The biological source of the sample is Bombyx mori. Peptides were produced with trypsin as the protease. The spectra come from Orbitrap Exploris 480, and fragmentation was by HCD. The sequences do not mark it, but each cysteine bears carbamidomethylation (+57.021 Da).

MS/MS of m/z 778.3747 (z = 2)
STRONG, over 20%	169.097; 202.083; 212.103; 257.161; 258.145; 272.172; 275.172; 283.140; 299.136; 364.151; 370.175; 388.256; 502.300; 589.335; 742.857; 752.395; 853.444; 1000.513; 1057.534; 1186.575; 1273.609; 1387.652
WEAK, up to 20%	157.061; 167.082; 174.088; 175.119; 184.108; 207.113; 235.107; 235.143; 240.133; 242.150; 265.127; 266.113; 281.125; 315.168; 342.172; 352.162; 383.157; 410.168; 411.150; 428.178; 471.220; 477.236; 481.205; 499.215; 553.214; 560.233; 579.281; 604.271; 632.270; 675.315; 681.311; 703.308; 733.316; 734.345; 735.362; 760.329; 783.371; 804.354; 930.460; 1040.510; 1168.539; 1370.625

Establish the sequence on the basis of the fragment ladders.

The precursor ion at m/z 778.3747 carries charge 2+, so its neutral mass is 1554.735 Da.

Reading from the C-terminal end, the y series starts at water plus a proton (19.018):
y2 275.172: +256.154 = a gap (could be K + Q, in either order)
y3 388.256: +113.084 = L/I
y4 502.300: +114.044 = N
y5 589.335: +87.035 = S
y6 752.395: +163.060 = Y
y7 853.444: +101.049 = T
y8 1000.513: +147.069 = F
y9 1057.534: +57.021 = G
y10 1186.575: +129.041 = E
y11 1273.609: +87.034 = S
y12 1387.652: +114.043 = N
The whole peptide (MH+) lies 168.09 above the last y ion, matching a gap (could be A + P, in either order)

b series (read from the N-terminus; start 1.007, a proton):
b2 169.097: +168.090 = a gap (could be A + P, in either order)
b3 283.140: +114.043 = N
b4 370.175: +87.035 = S
b5 499.215: +129.040 = E
b7 703.308: +204.093 = a gap (could be F + G, in either order)
b8 804.354: +101.046 = T

So far the sequence reads <168.090>NSEGFTYSNL<256.154>, with masses in place of the unread parts. L stands for leucine or isoleucine, which have the same mass.

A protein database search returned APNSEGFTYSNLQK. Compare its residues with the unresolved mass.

- AP: calculated 168.090, observed 168.090
- QK: calculated 256.154, observed 256.154
The whole peptide comes to 1554.731 Da, against 1554.735 measured.

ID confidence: 99%
Interpreted peaks: b2 at 169.097, int. NS-CO at 174.088, int. PN-CO at 184.108, int. NS at 202.083, int. PN at 212.103, int. LQ at 242.150, y2-H2O at 257.161, y2-NH3 at 258.145, b3-H2O at 265.127, b3-NH3 at 266.113, y2 at 275.172, int. PNS-H2O at 281.125, b3 at 283.140, int. PNS at 299.136, int. SNL at 315.168, b4-H2O at 352.162, b4 at 370.175, y3 at 388.256, int. PNSE at 428.178, a5 at 471.220, b5-H2O at 481.205, b5 at 499.215, y4 at 502.300, y5 at 589.335, int. PNSEGF at 632.270, a7 at 675.315, b7 at 703.308, y13-NH3 2+ at 734.345, y6-NH3 at 735.362, y13 2+ at 742.857, y6 at 752.395, b8 at 804.354, y7 at 853.444, y8 at 1000.513, y9-NH3 at 1040.510, y9 at 1057.534, y10 at 1186.575, y11 at 1273.609, y12-NH3 at 1370.625, y12 at 1387.652